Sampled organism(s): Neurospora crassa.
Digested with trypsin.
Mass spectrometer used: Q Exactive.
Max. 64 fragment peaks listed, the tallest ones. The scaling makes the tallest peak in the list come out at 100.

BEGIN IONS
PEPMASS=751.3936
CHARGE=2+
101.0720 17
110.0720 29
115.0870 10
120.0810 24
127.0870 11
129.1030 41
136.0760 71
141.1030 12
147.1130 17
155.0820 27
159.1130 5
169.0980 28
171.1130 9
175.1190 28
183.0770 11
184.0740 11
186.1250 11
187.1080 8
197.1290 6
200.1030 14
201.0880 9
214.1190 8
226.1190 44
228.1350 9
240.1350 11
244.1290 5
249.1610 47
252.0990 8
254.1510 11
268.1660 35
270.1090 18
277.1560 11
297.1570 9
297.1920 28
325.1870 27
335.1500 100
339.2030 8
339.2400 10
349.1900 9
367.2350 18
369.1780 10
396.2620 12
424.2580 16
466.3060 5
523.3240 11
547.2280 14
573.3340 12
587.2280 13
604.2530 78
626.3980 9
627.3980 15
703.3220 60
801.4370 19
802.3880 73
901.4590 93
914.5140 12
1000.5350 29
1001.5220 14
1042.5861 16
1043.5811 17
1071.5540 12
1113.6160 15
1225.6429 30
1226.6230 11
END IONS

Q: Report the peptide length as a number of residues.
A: 14 amino acid residues.

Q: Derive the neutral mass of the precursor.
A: 1500.773 Da; that is (m/z − 1.00728) times 2.

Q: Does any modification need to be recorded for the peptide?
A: Yes, as follows: carbamidomethylation on C13.

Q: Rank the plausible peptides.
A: YLGPAVVVVGPDC[+57.0215]R
Probability: 99%

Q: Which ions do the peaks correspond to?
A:
m/z 175.1190: y1
m/z 335.1500: y2
m/z 547.2280: y4
m/z 604.2530: y5
m/z 703.3220: y6
m/z 802.3880: y7
m/z 901.4590: y8
m/z 1000.5350: y9
m/z 1071.5540: y10
m/z 1225.6429: y12
m/z 277.1560: b2
m/z 587.2280: y5-NH3
m/z 249.1610: a2
m/z 127.0870: internal-GP-CO
m/z 141.1030: internal-PA-CO
m/z 155.0820: internal-GP
m/z 169.0980: internal-PA
m/z 171.1130: internal-LG
m/z 226.1190: internal-GPA
m/z 254.1510: internal-VGP
m/z 268.1660: internal-LGP
m/z 270.1090: internal-GPD
m/z 325.1870: internal-GPAV
m/z 339.2030: internal-LGPA
m/z 367.2350: internal-PAVV
m/z 369.1780: internal-VGPD
m/z 466.3060: internal-PAVVV
m/z 136.0760: imm(Y)

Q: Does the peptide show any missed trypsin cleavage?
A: Count: 0.